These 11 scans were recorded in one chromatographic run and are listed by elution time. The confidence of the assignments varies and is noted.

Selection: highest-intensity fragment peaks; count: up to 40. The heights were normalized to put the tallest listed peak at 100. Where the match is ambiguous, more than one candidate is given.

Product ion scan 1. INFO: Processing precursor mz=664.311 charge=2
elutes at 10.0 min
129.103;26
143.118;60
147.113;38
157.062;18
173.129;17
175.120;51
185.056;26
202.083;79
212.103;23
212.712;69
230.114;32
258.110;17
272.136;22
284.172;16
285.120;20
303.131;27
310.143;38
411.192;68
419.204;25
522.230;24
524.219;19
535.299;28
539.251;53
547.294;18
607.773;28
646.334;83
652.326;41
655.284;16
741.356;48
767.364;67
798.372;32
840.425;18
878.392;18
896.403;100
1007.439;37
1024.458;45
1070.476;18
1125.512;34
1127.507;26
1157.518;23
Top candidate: LSD(+57.02)DVAEEQHK
Assignment confidence: 15%
Runners-up: LSDD(+57.02)VAEEQHK (15%)
Too few site-determining ions to place the modification firmly.
Ion assignments, assuming the first:
mz,ion
129.103,y1-H2O
147.113,y1
173.129,a2
284.172,y2
607.773,y10++
741.356,y6
840.425,y7
1127.507,y9

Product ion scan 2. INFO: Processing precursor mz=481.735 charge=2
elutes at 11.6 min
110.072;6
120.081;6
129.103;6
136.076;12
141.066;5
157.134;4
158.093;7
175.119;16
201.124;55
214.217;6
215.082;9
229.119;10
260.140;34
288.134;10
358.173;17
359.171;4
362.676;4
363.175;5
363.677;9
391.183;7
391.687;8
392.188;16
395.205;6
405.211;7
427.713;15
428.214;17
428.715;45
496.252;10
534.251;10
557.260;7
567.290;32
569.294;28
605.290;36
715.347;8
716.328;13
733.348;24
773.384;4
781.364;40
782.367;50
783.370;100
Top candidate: DLQAETER isolated at M+1
Assignment confidence: 99%
Taxon: Danio rerio
Stretches of unproven order: D1-L2, T6-E7
Ion assignments:
mz,ion
158.093,y1-NH3
175.119,y1
201.124,a2
229.119,b2
358.173,y6-H2O++
405.211,y3
428.214,b4
534.251,y4
557.260,b5
605.290,y5
716.328,y6-NH3
733.348,y6

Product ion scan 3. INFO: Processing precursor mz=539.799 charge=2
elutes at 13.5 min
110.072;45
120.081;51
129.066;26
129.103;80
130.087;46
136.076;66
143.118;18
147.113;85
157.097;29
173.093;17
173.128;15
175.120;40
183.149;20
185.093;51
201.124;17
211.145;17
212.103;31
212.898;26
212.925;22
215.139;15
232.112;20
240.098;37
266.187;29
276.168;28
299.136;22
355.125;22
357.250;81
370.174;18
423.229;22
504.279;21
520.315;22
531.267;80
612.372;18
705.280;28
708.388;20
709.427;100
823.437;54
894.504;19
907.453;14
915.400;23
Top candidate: AP(+15.99)ANPPTGPLK
Assignment confidence: 90%
Taxon: Danio rerio
Stretches of unproven order: A3-N4, P6-G8, P9-L10
Ion assignments:
mz,ion
129.103,y1-H2O
130.087,y1-NH3
147.113,y1
157.097,a2
185.093,b2
299.136,internal P(+15.99)AN
357.250,y3
370.174,b4
504.279,y10++
612.372,y6
709.427,y7
894.504,y9

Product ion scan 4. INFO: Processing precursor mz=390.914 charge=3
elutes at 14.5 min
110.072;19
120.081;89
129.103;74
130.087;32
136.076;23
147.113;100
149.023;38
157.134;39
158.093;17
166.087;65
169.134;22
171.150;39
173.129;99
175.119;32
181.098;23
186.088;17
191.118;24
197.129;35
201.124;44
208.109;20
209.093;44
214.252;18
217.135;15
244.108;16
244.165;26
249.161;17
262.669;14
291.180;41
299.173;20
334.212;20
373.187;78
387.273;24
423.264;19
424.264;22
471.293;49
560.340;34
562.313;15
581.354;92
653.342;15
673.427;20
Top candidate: VVNALITSKPK isolated at M+1
Assignment confidence: 70%
Ion assignments:
mz,ion
129.103,y1-H2O
130.087,y1-NH3
147.113,y1
171.150,a2
244.165,y2
560.340,y5
673.427,y6

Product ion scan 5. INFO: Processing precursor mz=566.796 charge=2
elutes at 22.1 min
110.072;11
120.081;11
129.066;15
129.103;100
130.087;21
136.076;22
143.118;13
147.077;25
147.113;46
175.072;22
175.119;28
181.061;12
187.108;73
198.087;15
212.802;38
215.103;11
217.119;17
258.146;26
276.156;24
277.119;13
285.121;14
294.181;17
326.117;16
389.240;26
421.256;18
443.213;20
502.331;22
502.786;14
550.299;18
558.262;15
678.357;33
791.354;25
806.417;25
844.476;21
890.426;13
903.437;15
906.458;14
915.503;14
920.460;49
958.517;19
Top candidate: SSNDNILIEK
Assignment confidence: 99%
Taxon: Danio rerio
Stretches of unproven order: D4-I6
Ion assignments:
mz,ion
129.103,y1-H2O
130.087,y1-NH3
147.077,a2
147.113,y1
175.072,b2
258.146,y2-H2O
276.156,y2
389.240,y3
502.331,y4
844.476,y7
958.517,y8

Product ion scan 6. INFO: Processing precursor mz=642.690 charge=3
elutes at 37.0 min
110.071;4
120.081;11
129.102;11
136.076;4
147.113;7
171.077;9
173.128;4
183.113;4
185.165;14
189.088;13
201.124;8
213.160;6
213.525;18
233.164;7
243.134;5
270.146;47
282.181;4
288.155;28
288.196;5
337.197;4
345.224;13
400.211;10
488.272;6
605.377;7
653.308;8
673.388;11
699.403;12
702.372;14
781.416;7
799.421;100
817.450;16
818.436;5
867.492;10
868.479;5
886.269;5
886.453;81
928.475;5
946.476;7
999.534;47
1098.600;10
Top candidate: IK(+57.02)TAVEPALEGSPTAGSLK
Assignment confidence: 15%
Runners-up: IKTAVE(+57.02)PALEGSPTAGSLK (10%); (+57.02)-IKTAVEPALEGSPTAGSLK (10%)
Too few site-determining ions to place the modification firmly.
Ion assignments, assuming the first:
mz,ion
129.102,y1-H2O
147.113,y1
270.146,internal PTA
282.181,b2-NH3
337.197,y7++
673.388,y7
699.403,b6
781.416,b16-H2O++
867.492,b8
928.475,y10-H2O
946.476,y10

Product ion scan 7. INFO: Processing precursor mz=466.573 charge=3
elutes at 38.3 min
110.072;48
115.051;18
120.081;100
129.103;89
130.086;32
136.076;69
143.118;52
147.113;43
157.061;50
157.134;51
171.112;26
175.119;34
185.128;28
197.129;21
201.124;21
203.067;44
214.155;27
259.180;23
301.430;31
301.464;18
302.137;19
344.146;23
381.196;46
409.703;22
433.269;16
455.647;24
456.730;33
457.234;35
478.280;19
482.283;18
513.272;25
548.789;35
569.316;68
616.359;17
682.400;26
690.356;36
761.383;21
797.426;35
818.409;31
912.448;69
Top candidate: SDVAIDDISLH(+57.02)R
Assignment confidence: 75%
Ion assignments:
mz,ion
110.072,H immonium
175.119,y1
203.067,b2
302.137,b3
344.146,internal IDD
456.730,y7++
457.234,y7++ iso1
482.283,y3
513.272,y8++
548.789,y9++
569.316,y4
682.400,y5
797.426,y6
912.448,y7

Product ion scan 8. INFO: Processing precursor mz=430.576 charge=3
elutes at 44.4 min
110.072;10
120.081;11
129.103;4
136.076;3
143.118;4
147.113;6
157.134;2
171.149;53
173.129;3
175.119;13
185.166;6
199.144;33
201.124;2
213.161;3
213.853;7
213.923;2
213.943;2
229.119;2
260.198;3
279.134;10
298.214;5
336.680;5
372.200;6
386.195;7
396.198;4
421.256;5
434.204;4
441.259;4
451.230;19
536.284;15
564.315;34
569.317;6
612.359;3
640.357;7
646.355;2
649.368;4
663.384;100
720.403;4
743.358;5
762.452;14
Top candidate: RNLGQAIDFVR isolated at M+1
Assignment confidence: 99%
Taxon: Danio rerio
Stretches of unproven order: R1-G4, F9-V10
Ion assignments:
mz,ion
120.081,F immonium
175.119,y1
421.256,y3
441.259,b4
536.284,y4
569.317,b5
612.359,a6
640.357,b6
649.368,y5
720.403,y6

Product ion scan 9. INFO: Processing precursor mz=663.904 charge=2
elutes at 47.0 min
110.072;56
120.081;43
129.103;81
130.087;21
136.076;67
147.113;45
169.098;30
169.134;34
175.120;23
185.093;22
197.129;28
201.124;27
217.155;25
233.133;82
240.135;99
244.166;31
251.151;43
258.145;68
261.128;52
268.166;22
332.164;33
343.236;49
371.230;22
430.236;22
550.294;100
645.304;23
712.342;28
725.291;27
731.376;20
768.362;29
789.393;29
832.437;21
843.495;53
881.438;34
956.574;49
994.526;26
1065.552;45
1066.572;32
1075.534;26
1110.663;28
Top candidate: VSAILSSQKPVVV
Assignment confidence: 85%
Taxon: Danio rerio
Stretches of unproven order: V1-A3, S6-V11
Ion assignments:
mz,ion
169.098,b2-H2O
217.155,y2
240.135,b3-H2O
258.145,b3
343.236,a4
371.230,b4
843.495,y8
956.574,y9
1110.663,b11

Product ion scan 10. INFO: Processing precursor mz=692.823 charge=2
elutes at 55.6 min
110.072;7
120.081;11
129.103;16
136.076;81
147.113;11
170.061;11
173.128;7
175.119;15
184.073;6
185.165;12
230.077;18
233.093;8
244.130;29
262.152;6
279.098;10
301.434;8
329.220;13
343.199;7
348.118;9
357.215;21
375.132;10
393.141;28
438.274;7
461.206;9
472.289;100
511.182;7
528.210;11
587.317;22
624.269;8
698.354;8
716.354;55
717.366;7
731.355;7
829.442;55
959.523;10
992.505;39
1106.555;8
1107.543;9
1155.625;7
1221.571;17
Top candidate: YN(+0.98)NYLEDPLSR
Assignment confidence: 98%
Taxon: Danio rerio
Stretches of unproven order: P8-L9
Ion assignments:
mz,ion
136.076,Y immonium
175.119,y1
230.077,internal N(+0.98)N
262.152,y2
279.098,b2
375.132,b3-H2O
393.141,b3
472.289,y4
587.317,y5
698.354,y6-H2O
716.354,y6
829.442,y7
992.505,y8
1106.555,y9
1221.571,y10

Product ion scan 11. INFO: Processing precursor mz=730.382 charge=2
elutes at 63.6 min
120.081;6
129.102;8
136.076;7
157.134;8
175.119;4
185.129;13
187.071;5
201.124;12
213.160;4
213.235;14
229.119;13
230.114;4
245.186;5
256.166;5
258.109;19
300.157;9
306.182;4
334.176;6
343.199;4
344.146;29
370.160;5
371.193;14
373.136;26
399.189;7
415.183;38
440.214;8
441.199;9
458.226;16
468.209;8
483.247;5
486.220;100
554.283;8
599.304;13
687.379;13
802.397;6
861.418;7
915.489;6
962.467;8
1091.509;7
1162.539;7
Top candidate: AILAETGLENSWR
Assignment confidence: 90%
Taxon: Danio rerio
Stretches of unproven order: A1-I2, G7-W12
Ion assignments:
mz,ion
157.134,a2
175.119,y1
185.129,b2
861.418,y7
962.467,y8
1091.509,y9
1162.539,y10

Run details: This one is from Danio rerio. The sample: material: gastrointestinal tract. The protease used was trypsin. Run on Q Exactive HF, fragmented with HCD.